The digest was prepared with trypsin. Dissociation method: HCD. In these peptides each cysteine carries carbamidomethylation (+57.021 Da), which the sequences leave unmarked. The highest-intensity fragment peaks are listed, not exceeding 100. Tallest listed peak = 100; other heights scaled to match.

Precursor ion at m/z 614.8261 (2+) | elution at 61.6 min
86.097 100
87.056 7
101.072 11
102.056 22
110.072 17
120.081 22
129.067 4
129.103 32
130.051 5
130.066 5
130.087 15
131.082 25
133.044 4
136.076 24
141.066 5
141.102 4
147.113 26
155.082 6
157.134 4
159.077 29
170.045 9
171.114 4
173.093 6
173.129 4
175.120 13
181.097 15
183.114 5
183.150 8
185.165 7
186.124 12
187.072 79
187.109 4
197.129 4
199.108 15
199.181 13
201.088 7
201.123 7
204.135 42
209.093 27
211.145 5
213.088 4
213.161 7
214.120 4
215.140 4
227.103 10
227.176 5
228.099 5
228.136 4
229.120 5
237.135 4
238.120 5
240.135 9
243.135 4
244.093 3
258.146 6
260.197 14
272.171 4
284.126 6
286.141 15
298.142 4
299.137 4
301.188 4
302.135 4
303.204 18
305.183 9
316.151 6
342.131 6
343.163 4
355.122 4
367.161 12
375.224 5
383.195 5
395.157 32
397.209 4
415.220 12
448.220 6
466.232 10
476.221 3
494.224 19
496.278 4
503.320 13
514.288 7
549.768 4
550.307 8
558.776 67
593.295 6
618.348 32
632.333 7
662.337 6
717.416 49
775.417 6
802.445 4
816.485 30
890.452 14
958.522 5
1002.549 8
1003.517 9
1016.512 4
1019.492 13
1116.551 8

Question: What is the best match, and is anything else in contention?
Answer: EPGEVVDSLVGK 99%

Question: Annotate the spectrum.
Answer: 147.11 is y1 +K | 204.14 is y2 +G | 303.20 is y3 +V | 503.32 is y5 +SL | 618.35 is y6 +D | 717.42 is y7 +V | 816.49 is y8 +V | 1002.55 is y10 +GE | 550.31 is y11++ +P | 227.10 is b2 +EP | 284.13 is b3 +G | 129.10 is y1-H2O | 130.09 is y1-NH3 | 186.12 is y2-H2O | 187.11 is y2-NH3 | 209.09 is b2-H2O | 395.16 is b4-H2O | 494.22 is b5-H2O | 593.30 is b6-H2O | 102.06 is a1 | 199.11 is a2 | 286.14 is internal-GEV | 298.14 is internal-DSL-H2O | 302.14 is internal-VDS | 316.15 is internal-DSL | 383.20 is internal-PGEV | 415.22 is internal-VDSL | 86.10 is immonium L/I
Apparently also in the isolation window: IPEDLDEITGK/2 at m/z 615.32, with 211.15 is b2 | 305.18 is y3 | 662.34 is y6 | 775.42 is y7 | 890.45 is y8 | 1019.49 is y9 | 1116.55 is y10